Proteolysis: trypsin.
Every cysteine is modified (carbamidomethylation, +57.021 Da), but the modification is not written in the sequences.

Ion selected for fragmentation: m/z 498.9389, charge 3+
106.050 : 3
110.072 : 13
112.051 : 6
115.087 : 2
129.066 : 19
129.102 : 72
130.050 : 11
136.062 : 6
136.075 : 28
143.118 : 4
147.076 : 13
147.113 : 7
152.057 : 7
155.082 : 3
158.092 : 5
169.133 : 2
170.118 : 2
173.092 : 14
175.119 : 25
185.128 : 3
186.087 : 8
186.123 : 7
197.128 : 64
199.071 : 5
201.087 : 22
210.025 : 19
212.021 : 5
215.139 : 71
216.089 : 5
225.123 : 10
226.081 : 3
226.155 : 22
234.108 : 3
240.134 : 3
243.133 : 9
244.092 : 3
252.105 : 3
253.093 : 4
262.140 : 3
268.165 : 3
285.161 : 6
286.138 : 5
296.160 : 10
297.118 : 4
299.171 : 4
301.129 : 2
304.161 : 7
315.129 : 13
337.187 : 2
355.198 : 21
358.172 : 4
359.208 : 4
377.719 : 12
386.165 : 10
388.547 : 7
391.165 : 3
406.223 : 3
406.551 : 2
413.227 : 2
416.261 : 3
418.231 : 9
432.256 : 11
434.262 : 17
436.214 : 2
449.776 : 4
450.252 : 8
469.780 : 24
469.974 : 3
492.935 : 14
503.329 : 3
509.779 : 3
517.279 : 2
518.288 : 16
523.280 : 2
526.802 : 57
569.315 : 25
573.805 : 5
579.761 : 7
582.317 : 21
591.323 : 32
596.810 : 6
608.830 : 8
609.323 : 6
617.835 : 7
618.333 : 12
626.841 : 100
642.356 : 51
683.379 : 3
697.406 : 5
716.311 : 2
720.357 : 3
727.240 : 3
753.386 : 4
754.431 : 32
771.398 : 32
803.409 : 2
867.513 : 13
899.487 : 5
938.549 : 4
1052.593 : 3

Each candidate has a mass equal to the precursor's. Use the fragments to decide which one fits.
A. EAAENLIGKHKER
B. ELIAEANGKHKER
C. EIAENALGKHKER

EIAENALGKHKER (C). Ion types: b and y; matched: 12 for A, 11 for B and 18 for C.

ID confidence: 0.99
Peak annotations: y1 175.119, y2 304.161, y3 432.256, y4 569.315, y4++ 285.161, y5 697.406, y6 754.431, y6++ 377.719, y7 867.513, y7++ 434.262, y8 938.549, y8++ 469.780, y9 1052.593, y9++ 526.802, y10++ 591.323, y11++ 626.841, y11+++ 418.231, y12++ 683.379, b2 243.133, y1-NH3 158.092, y9-NH3++ 518.288, y10-H2O++ 582.317, y11-H2O++ 617.835, y11-NH3++ 618.333, b2-H2O 225.123, b3-H2O 296.160, a2 215.139, parent-H2O+++ 492.935, internal AE-CO 173.092, internal IA 185.128, internal NA 186.087, internal GK 186.123, internal AE 201.087, internal EN-H2O 226.081, internal EN 244.092, internal AEN-H2O 297.118, internal NAL 299.171, internal AEN 315.129, internal AENA 386.165, Imm-H 110.072